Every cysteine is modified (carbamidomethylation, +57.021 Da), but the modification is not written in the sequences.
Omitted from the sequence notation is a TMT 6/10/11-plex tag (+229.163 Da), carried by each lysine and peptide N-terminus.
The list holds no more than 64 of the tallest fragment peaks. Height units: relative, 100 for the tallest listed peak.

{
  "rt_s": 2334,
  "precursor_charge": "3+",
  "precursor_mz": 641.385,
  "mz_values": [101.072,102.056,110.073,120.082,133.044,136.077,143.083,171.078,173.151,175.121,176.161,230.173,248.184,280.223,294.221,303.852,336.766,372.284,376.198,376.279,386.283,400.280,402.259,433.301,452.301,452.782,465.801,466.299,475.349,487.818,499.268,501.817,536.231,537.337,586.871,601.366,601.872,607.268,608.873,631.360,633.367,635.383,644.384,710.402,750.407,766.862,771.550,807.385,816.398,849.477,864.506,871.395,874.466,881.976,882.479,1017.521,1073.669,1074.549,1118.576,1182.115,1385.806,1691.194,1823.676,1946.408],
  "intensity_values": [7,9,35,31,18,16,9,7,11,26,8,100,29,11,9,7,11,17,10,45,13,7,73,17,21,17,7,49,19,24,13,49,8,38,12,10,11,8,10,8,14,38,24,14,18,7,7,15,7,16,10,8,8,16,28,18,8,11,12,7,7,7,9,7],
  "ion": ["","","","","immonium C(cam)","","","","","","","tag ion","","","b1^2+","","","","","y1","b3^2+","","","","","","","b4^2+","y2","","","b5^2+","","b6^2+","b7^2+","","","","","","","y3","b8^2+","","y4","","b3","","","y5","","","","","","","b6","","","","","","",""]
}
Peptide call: KIACAAVDCVK
Confidence: near certain
Other possibilities: n/a
PTMs: only the fixed ones
Elemental formula: C75[13C]12H151N18[15N]3O22S2
Theoretical neutral mass: 1921.1098 Da
Bonds covered: 9 of 10
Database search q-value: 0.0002
Source protein: Protein disulfide-isomerase A5 (Pdia5, Q921X9)
Location: 446-456
Order taken from the database: I2-A3

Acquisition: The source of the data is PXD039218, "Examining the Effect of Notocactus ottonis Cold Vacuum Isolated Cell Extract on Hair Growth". Sample conditions: organism: Mus musculus; material: skin; treatment: vehicle (propylene glycol, ethanol, water); time: 1 week; fraction: 4. The proteins underwent trypsin digestion. Acquisition: HCD on Q Exactive.